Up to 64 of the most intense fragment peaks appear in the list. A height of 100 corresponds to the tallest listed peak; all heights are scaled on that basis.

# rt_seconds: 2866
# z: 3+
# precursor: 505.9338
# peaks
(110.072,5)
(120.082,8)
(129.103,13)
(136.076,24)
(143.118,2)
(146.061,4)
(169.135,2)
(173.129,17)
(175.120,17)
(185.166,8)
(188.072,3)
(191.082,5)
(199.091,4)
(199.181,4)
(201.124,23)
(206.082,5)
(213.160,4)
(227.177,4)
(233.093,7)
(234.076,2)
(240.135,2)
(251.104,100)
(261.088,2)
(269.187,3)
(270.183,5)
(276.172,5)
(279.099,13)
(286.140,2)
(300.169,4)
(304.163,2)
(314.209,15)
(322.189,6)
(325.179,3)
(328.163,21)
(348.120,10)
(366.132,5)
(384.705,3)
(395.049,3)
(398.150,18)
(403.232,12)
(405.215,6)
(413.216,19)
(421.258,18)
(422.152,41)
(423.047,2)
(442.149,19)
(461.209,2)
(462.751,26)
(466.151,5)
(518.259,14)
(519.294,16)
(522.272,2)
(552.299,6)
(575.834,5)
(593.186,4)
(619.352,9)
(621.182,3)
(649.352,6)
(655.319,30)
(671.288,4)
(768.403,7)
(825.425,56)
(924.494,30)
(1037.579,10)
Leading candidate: DYSLLVGIHDVER
Reliability: secure, 99%
Modified residues: none
Theoretical neutral mass: 1514.7729 Da
Precursor mass error: +4.4 ppm
Matched intensity: 71%
Bond coverage: 11 of 12
From protein: Phosphatidylinositol 5-phosphate 4-kinase type-2 alpha (PIP4K2A, P48426)
Measured neutral mass: 1514.780 Da
Residues whose order the peaks leave open: D1-Y2
Peaks accounted for:
| m/z | ion |
|---|---|
| 110.072 | imm(H) |
| 136.076 | imm(Y) |
| 173.129 | SL-CO internal |
| 175.120 | y1 |
| 185.166 | LV-CO internal |
| 199.181 | LL-CO internal |
| 201.124 | SL internal |
| 213.160 | LV internal |
| 227.177 | LL internal |
| 251.104 | a2 |
| 261.088 | b2-H2O |
| 270.183 | LVG internal |
| 279.099 | b2 |
| 304.163 | y2 |
| 314.209 | SLL internal |
| 328.163 | y5++ |
| 348.120 | b3-H2O |
| 366.132 | b3 |
| 384.705 | y6++ |
| 403.232 | y3 |
| 413.216 | y7++ |
| 461.209 | b4-H2O |
| 462.751 | y8++ |
| 518.259 | y4 |
| 519.294 | y9++ |
| 575.834 | y10++ |
| 619.352 | y11++ |
| 655.319 | y5 |
| 768.403 | y6 |
| 825.425 | y7 |
| 924.494 | y8 |
| 1037.579 | y9 |

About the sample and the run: Organism of origin: Homo sapiens. Fragmentation: HCD.